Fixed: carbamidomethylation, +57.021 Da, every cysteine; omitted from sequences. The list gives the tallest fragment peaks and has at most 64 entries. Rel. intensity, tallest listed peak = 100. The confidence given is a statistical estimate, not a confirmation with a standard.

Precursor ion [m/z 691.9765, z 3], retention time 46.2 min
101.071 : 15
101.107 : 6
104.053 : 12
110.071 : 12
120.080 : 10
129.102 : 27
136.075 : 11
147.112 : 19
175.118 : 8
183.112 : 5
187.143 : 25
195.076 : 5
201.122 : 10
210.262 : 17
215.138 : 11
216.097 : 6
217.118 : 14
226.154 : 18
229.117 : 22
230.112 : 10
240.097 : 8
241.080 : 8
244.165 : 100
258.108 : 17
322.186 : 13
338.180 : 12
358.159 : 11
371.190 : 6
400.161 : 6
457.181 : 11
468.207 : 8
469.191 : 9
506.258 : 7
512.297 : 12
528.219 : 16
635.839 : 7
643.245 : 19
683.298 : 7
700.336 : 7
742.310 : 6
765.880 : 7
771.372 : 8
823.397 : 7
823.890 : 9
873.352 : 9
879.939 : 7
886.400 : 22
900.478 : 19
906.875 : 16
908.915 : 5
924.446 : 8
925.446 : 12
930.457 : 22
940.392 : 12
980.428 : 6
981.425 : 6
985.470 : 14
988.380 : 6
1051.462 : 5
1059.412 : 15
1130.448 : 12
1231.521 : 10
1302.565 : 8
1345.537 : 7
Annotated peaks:
* 101.07 = a1
* 101.11 = imm. K
* 104.05 = imm. M
* 110.07 = imm. H
* 120.08 = imm. F
* 129.10 = y1-H2O
* 147.11 = y1
* 201.12 = LD-CO internal
* 216.10 = SQ internal
* 226.15 = y2-H2O
* 229.12 = LD internal
* 230.11 = a2
* 240.10 = b2-H2O
* 241.08 = b2-NH3
* 244.17 = y2
* 258.11 = b2
* 358.16 = ELD internal
* 371.19 = b3
* 400.16 = HFD internal
* 457.18 = GHFD internal
* 468.21 = b4-H2O
* 469.19 = b4-NH3
* 506.26 = y4
* 683.30 = b6-H2O
* 700.34 = y6
* 771.37 = y7
* 886.40 = y8
* 906.88 = b17-H2O++
* 908.92 = y17++
* 940.39 = b9-H2O
* 985.47 = y9
* 1231.52 = y11
* 1302.57 = y12
Shortlist:
1. QELDSQAADMVDAGHFDPK | 0.99
Modified residues: none
Chemical formula: C87H132N24O33S
Mass error: -1.6 ppm
Explained intensity: 58%
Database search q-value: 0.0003
Neutral mass: 2072.908 Da
Termini: one end was not made by the enzyme
Residues the ladder does not order: Q1-E2, D4-A7, D9-M10, G14-H15, F16-D17

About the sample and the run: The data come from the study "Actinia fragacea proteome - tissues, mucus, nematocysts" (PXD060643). Origin (species): Actinia fragacea. The sample: extract: SDT buffer protein extract, trypsin digest. For digestion, trypsin was used. Acquisition: HCD on Q Exactive HF.